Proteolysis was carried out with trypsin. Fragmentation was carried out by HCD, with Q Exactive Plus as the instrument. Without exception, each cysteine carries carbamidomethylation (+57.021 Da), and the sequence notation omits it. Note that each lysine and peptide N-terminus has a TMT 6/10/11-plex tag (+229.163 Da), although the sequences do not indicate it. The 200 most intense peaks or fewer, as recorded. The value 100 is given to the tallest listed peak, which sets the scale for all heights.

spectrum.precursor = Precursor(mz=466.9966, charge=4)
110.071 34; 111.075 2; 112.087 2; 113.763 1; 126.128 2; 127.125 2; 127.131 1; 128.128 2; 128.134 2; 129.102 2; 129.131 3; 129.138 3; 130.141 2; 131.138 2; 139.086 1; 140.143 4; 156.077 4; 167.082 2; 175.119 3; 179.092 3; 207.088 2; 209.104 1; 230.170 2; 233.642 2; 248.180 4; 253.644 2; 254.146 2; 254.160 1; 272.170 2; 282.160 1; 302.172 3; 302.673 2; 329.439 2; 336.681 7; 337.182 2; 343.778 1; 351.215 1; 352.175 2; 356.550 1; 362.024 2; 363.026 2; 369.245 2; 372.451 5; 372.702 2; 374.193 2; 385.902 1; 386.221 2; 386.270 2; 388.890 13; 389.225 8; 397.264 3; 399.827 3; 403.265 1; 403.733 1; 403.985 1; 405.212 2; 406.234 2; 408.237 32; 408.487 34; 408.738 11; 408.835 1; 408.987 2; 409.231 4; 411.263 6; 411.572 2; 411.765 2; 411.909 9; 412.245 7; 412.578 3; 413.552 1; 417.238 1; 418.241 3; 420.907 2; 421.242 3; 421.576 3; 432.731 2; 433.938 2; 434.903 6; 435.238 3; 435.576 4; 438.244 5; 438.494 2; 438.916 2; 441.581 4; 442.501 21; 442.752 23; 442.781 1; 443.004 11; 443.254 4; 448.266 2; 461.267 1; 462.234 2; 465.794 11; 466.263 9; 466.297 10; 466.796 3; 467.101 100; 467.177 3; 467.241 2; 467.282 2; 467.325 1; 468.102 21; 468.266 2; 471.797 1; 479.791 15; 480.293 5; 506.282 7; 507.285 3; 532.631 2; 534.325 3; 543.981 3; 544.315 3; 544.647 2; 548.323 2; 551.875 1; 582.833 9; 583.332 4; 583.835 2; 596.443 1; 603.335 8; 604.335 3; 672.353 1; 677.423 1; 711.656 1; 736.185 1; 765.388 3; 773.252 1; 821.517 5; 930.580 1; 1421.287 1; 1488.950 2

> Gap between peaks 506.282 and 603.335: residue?
The residue matching the gap of 97.053 is proline (P), residue mass 97.053.

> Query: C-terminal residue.
Histidine (H)

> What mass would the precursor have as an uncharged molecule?
1863.957 Da, obtained as 4 × (m/z − 1.00728).

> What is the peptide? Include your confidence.
RPPLQHHS[Phospho]PPPRH [near certain]

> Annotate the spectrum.
110.071 imm H | 442.752 prec-H3PO4++++ isotope | 442.501 prec-H3PO4++++ | 479.791 b6++ | 443.004 prec-H3PO4++++ 2nd isotope | 582.833 b8-H3PO4++ | 603.335 y5+ | 506.282 y4+ | 336.681 y6-H3PO4++ | 411.263 b5++ | 480.293 b6++ isotope | 821.517 b5+ | 583.332 b8-H3PO4++ isotope | 156.077 y1+ | 409.231 y3+ | 443.254 prec-H3PO4++++ 3rd isotope | 302.172 y5++ | 507.285 y4+ isotope | 129.131 reporter ion | 604.335 y5+ isotope | 129.138 reporter ion | 253.644 y4++ | 230.170 intact tag | 112.087 imm R-NH3 | 127.125 reporter ion | 128.128 reporter ion | 548.323 b7++ | 386.270 b1+ | 337.182 y6-H3PO4++ isotope | 448.266 PPPR internal | 405.212 y7-H3PO4++ | 131.138 reporter ion | 126.128 reporter ion | 111.075 imm H isotope | 128.134 reporter ion | 130.141 reporter ion | 583.835 b8-H3PO4++ 2nd isotope | 411.765 b5++ isotope | 672.353 y6-H3PO4+ | 351.215 PPR internal | 127.131 reporter ion

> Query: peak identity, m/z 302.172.
m/z 302.172 is labelled y5++, which refers to the last 5 residues (PPPRH), charge 2+.

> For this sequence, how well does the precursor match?
By calculation the m/z is 466.9966, which means an error of 0.0 ppm.

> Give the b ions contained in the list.
b1, b5, b6 and b7.